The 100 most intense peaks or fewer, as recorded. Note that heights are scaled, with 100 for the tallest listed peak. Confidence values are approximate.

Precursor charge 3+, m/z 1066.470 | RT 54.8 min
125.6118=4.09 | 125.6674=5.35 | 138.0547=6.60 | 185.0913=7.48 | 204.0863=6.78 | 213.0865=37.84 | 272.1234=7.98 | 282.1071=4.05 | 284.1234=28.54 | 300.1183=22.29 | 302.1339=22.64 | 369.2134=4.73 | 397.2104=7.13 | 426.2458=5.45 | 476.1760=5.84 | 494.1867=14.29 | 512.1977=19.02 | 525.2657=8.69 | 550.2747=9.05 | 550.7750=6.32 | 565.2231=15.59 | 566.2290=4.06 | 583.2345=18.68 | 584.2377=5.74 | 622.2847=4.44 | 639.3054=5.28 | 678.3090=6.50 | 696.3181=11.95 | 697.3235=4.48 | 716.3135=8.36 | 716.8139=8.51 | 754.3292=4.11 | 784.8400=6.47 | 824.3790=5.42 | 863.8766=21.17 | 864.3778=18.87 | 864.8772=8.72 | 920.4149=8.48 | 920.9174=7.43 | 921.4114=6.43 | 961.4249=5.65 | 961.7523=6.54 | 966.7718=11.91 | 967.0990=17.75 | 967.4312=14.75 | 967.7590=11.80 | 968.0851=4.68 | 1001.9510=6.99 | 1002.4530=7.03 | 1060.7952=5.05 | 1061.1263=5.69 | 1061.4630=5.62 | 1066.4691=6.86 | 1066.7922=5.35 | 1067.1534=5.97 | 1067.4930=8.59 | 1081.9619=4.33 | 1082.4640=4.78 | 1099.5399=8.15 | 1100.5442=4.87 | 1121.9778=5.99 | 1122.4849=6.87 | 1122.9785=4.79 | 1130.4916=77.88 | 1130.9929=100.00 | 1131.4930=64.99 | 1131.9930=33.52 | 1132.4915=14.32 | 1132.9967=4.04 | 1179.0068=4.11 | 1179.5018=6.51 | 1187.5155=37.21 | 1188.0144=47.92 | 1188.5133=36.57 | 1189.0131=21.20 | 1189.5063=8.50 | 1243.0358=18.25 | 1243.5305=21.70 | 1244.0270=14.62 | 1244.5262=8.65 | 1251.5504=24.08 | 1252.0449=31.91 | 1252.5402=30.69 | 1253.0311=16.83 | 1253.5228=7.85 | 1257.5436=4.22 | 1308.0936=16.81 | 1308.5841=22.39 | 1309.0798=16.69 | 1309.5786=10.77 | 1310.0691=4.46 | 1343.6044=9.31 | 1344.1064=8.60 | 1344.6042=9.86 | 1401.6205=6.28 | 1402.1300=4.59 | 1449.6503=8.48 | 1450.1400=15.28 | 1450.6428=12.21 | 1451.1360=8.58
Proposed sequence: [+26.0157]-EGSPDALQNPC[+57.0215]YIGTHGC[+57.0215]DTNAAC[+57.0215]RPGPR
Confidence: 90%
Next best: none
Modifications: an acetaldehyde adduct on the N-terminus, carbamidomethylation on C11, carbamidomethylation on C18 and carbamidomethylation on C24 | Theoretical neutral mass: 3196.3873 Da | Share of listed intensity explained: 83% | Bonds covered: 15 of 28 | From protein: Nidogen-1 (NID1, P14543) | Location: 662-690 | Neutral mass: 3196.388 Da
Marked peaks: 185.0913 (a_2), 213.0865 (b_2), 272.1234 (a_3), 282.1071 (b_3-H2O), 284.1234 (internal PDA), 300.1183 (b_3), 397.2104 (internal PDAL), 426.2458 (y_4), 494.1867 (b_5-H2O), 512.1977 (b_5), 525.2657 (internal PDALQ), 550.2747 (y_10++), 550.7750 (y_10++ 13C), 565.2231 (b_6-H2O), 566.2290 (b_6-H2O 13C), 583.2345 (b_6), 584.2377 (b_6 13C), 639.3054 (internal PDALQN), 678.3090 (b_7-H2O), 696.3181 (b_7), 697.3235 (b_7 13C), 716.3135 (y_13++), 716.8139 (y_13++ 13C), 784.8400 (y_14++), 824.3790 (b_8), 863.8766 (y_16++), 864.3778 (y_16++ 13C), 864.8772 (y_16++ 13C2), 920.4149 (y_17++), 920.9174 (y_17++ 13C), 921.4114 (y_17++ 13C2), 1001.9510 (y_18++), 1002.4530 (y_18++ 13C), 1066.4691 (precursor+++), 1081.9619 (y_19++), 1082.4640 (y_19++ 13C), 1099.5399 (y_10), 1100.5442 (y_10 13C), 1121.9778 (y_20-NH3++), 1122.4849 (y_20-NH3++ 13C), 1122.9785 (y_20-NH3++ 13C2), 1130.4916 (y_20++), 1130.9929 (y_20++ 13C), 1131.4930 (y_20++ 13C2), 1131.9930 (y_20++ 13C3), 1187.5155 (y_21++), 1188.0144 (y_21++ 13C), 1188.5133 (y_21++ 13C2), 1189.0131 (y_21++ 13C3), 1243.0358 (y_22-NH3++), 1243.5305 (y_22-NH3++ 13C), 1244.0270 (y_22-NH3++ 13C2), 1244.5262 (y_22-NH3++ 13C3), 1251.5504 (y_22++), 1252.0449 (y_22++ 13C), 1252.5402 (y_22++ 13C2), 1253.0311 (y_22++ 13C3), 1308.0936 (y_23++), 1308.5841 (y_23++ 13C), 1309.0798 (y_23++ 13C2), 1309.5786 (y_23++ 13C3), 1343.6044 (y_24++), 1344.1064 (y_24++ 13C), 1344.6042 (y_24++ 13C2), 1449.6503 (y_26++), 1450.1400 (y_26++ 13C), 1450.6428 (y_26++ 13C2), 1451.1360 (y_26++ 13C3)

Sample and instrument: Organism of origin: Homo sapiens. Sample details: strain: LN308 glioblastoma cell line; material: conditioned medium (secretome); medium: serum-free DMEM; extract: ethanol-precipitated proteins, tryptic digest. Digest: trypsin. The spectra come from Q Exactive, and fragmentation was by HCD.